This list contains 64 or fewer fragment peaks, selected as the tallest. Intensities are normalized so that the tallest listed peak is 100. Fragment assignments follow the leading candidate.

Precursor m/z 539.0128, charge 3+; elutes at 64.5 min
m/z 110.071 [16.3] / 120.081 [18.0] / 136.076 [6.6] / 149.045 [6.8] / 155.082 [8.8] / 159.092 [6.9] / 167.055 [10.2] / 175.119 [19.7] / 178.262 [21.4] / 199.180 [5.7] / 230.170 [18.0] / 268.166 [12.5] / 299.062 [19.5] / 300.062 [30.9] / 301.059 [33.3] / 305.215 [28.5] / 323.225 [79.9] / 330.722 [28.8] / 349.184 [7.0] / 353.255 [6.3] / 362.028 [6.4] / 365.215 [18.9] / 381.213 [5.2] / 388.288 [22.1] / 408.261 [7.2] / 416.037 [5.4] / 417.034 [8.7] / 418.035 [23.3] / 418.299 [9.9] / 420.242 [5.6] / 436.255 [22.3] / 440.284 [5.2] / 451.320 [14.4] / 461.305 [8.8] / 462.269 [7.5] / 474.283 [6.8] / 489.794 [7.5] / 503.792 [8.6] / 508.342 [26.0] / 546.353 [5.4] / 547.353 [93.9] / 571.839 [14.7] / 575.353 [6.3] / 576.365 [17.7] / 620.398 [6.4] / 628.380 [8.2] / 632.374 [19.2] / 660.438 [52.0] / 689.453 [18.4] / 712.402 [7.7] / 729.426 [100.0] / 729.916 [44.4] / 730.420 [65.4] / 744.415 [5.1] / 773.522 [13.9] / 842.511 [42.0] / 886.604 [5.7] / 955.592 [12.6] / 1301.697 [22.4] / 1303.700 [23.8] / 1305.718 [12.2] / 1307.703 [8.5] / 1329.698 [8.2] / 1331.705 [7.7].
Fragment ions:
175.119: y1 +R
349.184: y3 +SS
462.269: y4 +I
575.353: y5 +L
632.374: y6 +G
729.426: y7 +P
365.215: y7(2+)
842.511: y8 +L
955.592: y9 +I
547.353: b2 +NK[TMTpro]
660.438: b3 +L
330.722: b3(2+)
773.522: b4 +I
886.604: b5 +L
712.402: y7-NH3
268.166: int(LPG)
305.215: whole tag
Proposed sequence: NK[TMTpro]LILPGLISSR
Probability correct: 99%
Modified residues: a TMTpro tag on K2
Calculated mass: 1614.0153 Da
Precursor error: +0.8 ppm
Matched intensity: 39%
Backbone bonds with an ion: 9 of 11
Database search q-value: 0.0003

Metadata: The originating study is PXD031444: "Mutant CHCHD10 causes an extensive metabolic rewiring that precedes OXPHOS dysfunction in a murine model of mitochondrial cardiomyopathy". Organism of origin: Mus musculus. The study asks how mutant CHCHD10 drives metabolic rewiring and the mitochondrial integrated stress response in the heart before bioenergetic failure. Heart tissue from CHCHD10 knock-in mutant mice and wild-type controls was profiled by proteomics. Sample details: material: heart. The digestion used trypsin. Acquisition details: instrument Orbitrap Fusion Lumos, fragmentation HCD.